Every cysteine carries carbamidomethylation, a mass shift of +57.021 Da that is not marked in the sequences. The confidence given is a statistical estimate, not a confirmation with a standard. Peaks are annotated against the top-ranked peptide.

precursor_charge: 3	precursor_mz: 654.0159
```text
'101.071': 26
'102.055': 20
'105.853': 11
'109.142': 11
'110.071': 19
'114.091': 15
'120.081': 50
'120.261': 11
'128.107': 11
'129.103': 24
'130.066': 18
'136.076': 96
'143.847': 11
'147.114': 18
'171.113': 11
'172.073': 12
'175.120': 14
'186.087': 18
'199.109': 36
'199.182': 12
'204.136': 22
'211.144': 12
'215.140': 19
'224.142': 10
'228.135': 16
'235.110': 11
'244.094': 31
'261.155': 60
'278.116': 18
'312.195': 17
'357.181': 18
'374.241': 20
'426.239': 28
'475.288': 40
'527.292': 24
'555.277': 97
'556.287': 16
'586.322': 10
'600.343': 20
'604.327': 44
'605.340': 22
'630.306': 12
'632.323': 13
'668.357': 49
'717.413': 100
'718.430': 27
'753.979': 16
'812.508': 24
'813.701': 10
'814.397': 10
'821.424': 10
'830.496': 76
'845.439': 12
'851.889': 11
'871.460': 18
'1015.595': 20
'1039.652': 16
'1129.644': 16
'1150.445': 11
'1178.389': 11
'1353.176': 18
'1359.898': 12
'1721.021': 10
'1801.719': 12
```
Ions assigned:
147.114	y1
204.136	y2
261.155	y3
374.241	y4
475.288	y5
604.327	y6
717.413	y7
830.496	y8
1015.595	y10
199.109	b2
312.195	b3
426.239	b4
555.277	b5
668.357	b6
129.103	y1-H2O
586.322	y6-H2O
814.397	b7-NH3
114.091	a1
171.113	a2
172.073	NG internal
186.087	GQ internal
215.140	TI internal
228.135	LN internal
244.094	NE internal
278.116	YN internal
357.181	LNE internal
101.071	immonium Q
102.055	immonium E
136.076	immonium Y
Best hit: (ac)-VGLNELYNGQILETIGGK
Conf.: secure, 99%
Competing matches: nothing close
Modified residues: acetylation on the N-terminus
Formula: C87H142N22O29
Intensity explained: 64%
Backbone bonds with an ion: 14 of 17
Source protein: Periostin (POSTN, Q15063)
Location: 438-455
Protein's organism: Homo sapiens
Measured neutral mass: 1959.026 Da
Order not fixed by the main ion series: V1-G2, Y7-N8, G9-Q10

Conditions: Sample origin: Homo sapiens. The protease here was trypsin. Precursor fragmentation: HCD.